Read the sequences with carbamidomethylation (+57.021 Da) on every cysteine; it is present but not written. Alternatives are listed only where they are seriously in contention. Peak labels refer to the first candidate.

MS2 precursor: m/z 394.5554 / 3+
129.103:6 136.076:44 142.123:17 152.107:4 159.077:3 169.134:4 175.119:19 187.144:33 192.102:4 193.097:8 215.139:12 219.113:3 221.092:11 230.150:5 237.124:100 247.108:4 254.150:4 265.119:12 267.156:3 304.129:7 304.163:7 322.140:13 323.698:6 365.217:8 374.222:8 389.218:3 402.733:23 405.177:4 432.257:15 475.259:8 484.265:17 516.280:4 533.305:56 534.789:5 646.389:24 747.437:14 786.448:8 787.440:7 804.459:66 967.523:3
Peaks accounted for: 175.119 y_1, 304.163 y_2, 432.257 y_3, 533.305 y_4, 267.156 y_4++, 646.389 y_5, 323.698 y_5++, 747.437 y_6, 374.222 y_6++, 804.459 y_7, 402.733 y_7++, 967.523 y_8, 484.265 y_8++, 534.789 y_9++, 215.139 b_2, 516.280 y_4-NH3, 365.217 y_6-H2O++, 786.448 y_7-H2O, 475.259 y_8-H2O++, 187.144 a_2, 159.077 internal GT, 193.097 internal YG-CO, 221.092 internal YG, 230.150 internal TK, 237.124 internal TY-CO, 247.108 internal TY-H2O, 265.119 internal TY, 304.129 internal TYG-H2O, 322.140 internal TYG, 136.076 imm. Y
Peptide matches:
* ITYGTITKER (high)
Chemical formula: C52H88N14O17; Explained intensity: 91%; Backbone bonds with an ion: 9 of 9; Observed mass: 1180.644 Da

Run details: Conditions of this sample: run type: standard. Fragmentation: HCD. Source: synthetic peptides.